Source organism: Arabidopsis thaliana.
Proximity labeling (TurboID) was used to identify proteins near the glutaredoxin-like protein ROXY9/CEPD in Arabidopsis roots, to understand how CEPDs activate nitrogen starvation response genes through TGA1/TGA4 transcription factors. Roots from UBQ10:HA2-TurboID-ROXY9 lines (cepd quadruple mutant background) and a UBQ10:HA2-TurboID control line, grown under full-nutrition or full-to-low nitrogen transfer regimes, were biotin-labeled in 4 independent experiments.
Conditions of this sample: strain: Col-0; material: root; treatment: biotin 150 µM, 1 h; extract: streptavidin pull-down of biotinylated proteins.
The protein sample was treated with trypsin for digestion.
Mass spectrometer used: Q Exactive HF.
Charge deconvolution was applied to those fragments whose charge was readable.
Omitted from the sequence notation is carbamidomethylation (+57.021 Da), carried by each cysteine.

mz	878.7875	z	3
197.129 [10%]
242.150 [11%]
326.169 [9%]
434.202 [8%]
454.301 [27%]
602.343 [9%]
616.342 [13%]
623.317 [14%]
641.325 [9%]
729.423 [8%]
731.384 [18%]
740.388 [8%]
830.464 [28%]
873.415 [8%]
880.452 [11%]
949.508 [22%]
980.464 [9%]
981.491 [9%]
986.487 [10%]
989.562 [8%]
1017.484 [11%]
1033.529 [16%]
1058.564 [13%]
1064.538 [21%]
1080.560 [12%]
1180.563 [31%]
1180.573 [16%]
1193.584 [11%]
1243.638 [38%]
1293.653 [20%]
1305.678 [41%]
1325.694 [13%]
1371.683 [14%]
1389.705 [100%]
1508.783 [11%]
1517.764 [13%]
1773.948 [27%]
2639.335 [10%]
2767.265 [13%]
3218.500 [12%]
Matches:
* GASFAVEGATLLGAPVESM(ox)TLNQQVK - 90%
Molecular formula: C114H188N30O39S | Matched intensity: 40% | Neutral mass: 2633.341 Da | Order not shown by the fragments: G1-A5, V6-L12, G13-A14, P15-V16, S18-M19, N22-K26
Peak identities:
197.129 [10%] (?)
242.150 [11%] (LGA internal)
326.169 [9%] (PVE internal)
434.202 [8%] (b5)
454.301 [27%] (?)
602.343 [9%] (?)
616.342 [13%] (y5)
623.317 [14%] (?)
641.325 [9%] (?)
729.423 [8%] (y6)
731.384 [18%] (?)
740.388 [8%] (?)
830.464 [28%] (y7)
873.415 [8%] (b10-H2O)
880.452 [11%] (?)
949.508 [22%] (y18-H2O^2)
980.464 [9%] (?)
981.491 [9%] (?)
986.487 [10%] (b11-H2O)
989.562 [8%] (?)
1017.484 [11%] (?)
1033.529 [16%] (?)
1058.564 [13%] (?)
1064.538 [21%] (y9)
1080.560 [12%] (?)
1180.563 [31%] (?)
1180.573 [16%] (?)
1193.584 [11%] (y10)
1243.638 [38%] (?)
1293.653 [20%] (?)
1305.678 [41%] (?)
1325.694 [13%] (?)
1371.683 [14%] (y12-H2O)
1389.705 [100%] (y12)
1508.783 [11%] (?)
1517.764 [13%] (y14)
1773.948 [27%] (?)
2639.335 [10%] (?)
2767.265 [13%] (?)
3218.500 [12%] (?)